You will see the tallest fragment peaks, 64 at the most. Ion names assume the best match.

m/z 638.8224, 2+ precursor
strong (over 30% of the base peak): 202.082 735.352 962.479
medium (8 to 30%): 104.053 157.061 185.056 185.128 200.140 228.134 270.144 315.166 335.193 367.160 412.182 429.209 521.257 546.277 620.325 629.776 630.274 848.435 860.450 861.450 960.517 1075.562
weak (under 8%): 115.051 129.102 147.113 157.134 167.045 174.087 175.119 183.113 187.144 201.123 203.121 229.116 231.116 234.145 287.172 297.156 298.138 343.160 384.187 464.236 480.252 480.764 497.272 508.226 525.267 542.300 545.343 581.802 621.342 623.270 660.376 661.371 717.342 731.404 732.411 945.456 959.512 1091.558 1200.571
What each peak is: [(147.113, "y1 +K"), (234.145, "y2 +S"), (335.193, "y3 +T"), (464.236, "y4 +E"), (521.257, "y5 +G"), (620.325, "y6 +V"), (735.352, "y7 +D"), (848.435, "y8 +I"), (962.479, "y9 +N"), (1075.562, "y10 +L"), (202.082, "b2 +SN"), (315.166, "b3 +L"), (429.209, "b4 +N"), (129.102, "y1-H2O"), (717.342, "y7-H2O"), (945.456, "y9-NH3"), (185.056, "b2-NH3"), (297.156, "b3-H2O"), (298.138, "b3-NH3"), (412.182, "b4-NH3"), (525.267, "b5-NH3"), (174.087, "a2"), (287.172, "a3"), (200.140, "int NL-CO"), (201.123, "int ID-CO"), (228.134, "int NL"), (229.116, "int ID"), (343.160, "int NID")]
Best candidate: SNLNIDVGETSK [0.99]
Modifications: none
Formula: C52H89N15O22
Theoretical neutral mass: 1275.6307 Da
Precursor error: -0.3 ppm
Intensity explained: 67%
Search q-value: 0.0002
Taxon: Psylliodes chrysocephalus
Observed mass: 1275.630 Da

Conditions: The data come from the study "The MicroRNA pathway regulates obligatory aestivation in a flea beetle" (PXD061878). Taxon: Psylliodes chrysocephalus. The proteins underwent trypsin digestion. Precursors were fragmented using HCD; instrument: Q Exactive.